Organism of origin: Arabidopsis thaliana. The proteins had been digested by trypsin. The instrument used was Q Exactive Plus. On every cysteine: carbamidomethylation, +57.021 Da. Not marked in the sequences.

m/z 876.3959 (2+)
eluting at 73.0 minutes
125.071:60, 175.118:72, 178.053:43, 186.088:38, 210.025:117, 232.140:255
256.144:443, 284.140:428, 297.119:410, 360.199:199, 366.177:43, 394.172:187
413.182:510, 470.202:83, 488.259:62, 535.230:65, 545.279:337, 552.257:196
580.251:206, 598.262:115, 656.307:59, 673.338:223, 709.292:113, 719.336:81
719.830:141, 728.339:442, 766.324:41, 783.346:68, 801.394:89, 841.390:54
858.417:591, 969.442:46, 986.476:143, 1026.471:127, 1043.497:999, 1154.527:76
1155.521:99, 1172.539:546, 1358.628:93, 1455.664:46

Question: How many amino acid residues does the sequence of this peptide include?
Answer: Length: 16 residues.

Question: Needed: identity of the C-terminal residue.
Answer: R, that is, arginine.

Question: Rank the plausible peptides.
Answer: (pyro)-QGQPWEGQGQQGQQGR
Chance of being right: 99%
Next best: none in contention

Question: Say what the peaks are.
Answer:
1043.497: y10
858.417: y8
1172.539: y11
413.182: PWE internal
256.144: PW-CO internal
728.339: y13²⁺
284.140: PW internal
297.119: b3
545.279: y5
232.140: y2
673.338: y6
580.251: b5
360.199: y3
552.257: a5
394.172: b4
986.476: y9
719.830: y13-NH3²⁺
1026.471: y10-NH3
598.262: PWEGQ internal
709.292: b6
1155.521: y11-NH3
1358.628: y12
801.394: y7
470.202: PWEG internal
719.336: y13-H2O²⁺
1154.527: y11-H2O
175.118: y1
488.259: y4
656.307: y6-NH3
841.390: y8-NH3
969.442: y9-NH3
1455.664: y13
366.177: a4
186.088: GQ internal

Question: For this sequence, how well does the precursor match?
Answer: The theoretical value, m/z 876.3959, yields a relative error of +0.1 ppm.

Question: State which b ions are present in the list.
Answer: b3, b4, b5 and b6.

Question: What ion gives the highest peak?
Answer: Peak at m/z 1043.497, assigned y10: the last 10 residues (GQGQQGQQGR), charge 1+.